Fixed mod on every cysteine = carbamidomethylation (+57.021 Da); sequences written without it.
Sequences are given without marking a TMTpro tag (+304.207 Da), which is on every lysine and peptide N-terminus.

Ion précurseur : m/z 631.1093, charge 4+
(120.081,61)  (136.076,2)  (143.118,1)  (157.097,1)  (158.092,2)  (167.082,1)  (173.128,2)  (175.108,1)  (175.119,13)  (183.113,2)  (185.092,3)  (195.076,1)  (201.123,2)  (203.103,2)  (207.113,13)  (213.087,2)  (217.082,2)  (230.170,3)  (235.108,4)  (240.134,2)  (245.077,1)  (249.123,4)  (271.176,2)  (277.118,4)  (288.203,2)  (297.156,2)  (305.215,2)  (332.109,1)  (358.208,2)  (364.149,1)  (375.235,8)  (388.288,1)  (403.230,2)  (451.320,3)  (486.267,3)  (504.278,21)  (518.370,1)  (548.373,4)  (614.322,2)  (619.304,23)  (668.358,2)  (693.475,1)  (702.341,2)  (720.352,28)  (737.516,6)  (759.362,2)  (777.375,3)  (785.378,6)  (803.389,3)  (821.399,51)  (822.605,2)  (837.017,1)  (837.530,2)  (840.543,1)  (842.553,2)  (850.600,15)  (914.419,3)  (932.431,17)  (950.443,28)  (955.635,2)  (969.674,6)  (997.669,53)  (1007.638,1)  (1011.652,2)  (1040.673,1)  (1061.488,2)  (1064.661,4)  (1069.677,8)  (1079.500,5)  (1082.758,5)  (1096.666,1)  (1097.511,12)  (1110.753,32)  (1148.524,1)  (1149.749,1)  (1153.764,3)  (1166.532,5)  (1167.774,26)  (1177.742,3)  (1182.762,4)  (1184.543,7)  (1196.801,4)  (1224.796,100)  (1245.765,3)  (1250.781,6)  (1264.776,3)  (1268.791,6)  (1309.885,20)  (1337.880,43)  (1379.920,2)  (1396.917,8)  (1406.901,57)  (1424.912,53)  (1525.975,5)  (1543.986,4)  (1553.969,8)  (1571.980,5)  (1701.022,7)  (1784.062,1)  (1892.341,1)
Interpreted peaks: 175.119 [y1], 288.203 [y2], 375.235 [y3], 504.278 [y4], 619.304 [y5], 720.352 [y6], 821.399 [y7], 950.443 [y8], 1097.511 [y9], 1184.543 [y10], 737.516 [b1], 850.600 [b2], 997.669 [b3], 1110.753 [b4], 1167.774 [b5], 1224.796 [b6], 1337.880 [b7], 1424.912 [b8], 1571.980 [b9], 1701.022 [b10], 158.092 [y1-NH3], 271.176 [y2-NH3], 358.208 [y3-NH3], 486.267 [y4-H2O], 702.341 [y6-H2O], 803.389 [y7-H2O], 932.431 [y8-H2O], 1079.500 [y9-H2O], 1166.532 [y10-H2O], 1406.901 [b8-H2O], 1553.969 [b9-H2O], 1784.062 [b11-H2O], 822.605 [a2], 969.674 [a3], 1082.758 [a4], 1196.801 [a6], 1309.885 [a7], 1396.917 [a8], 1543.986 [a9], 173.128 [int LS-CO], 175.108 [int TT-CO], 183.113 [int LS-H2O], 185.092 [int TT-H2O], 201.123 [int LS], 203.103 [int TT], 207.113 [int SF-CO], 217.082 [int TD], 235.108 [int SF], 245.077 [int DE], 249.123 [int FE-CO], 277.118 [int FE], 332.109 [int DES], 364.149 [int SFE], 120.081 [F immonium], 305.215 [cleaved tag]
Call: KLFIGGLSFETTDESLR (confidence 99%)
Modified residues: only the fixed ones
Calculated mass: 2520.4085 Da
Mass error: -0.2 ppm
Bond coverage: 16 of 16
Source protein: Heterogeneous nuclear ribonucleoprotein A1 (Hnrnpa1, P04256)

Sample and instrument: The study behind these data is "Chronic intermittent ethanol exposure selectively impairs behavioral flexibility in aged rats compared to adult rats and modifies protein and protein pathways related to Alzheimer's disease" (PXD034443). Sample source (organism): Rattus norvegicus. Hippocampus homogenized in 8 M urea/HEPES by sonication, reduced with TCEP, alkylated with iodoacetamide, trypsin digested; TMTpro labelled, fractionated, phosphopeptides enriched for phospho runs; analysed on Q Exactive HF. Sample conditions: material: hippocampus; time: young adult (8 weeks old at start); tmt mix: ethanol gavage and water gavage rats; fraction: 17. Proteins were subjected to digestion with trypsin. The spectra were recorded on Q Exactive HF.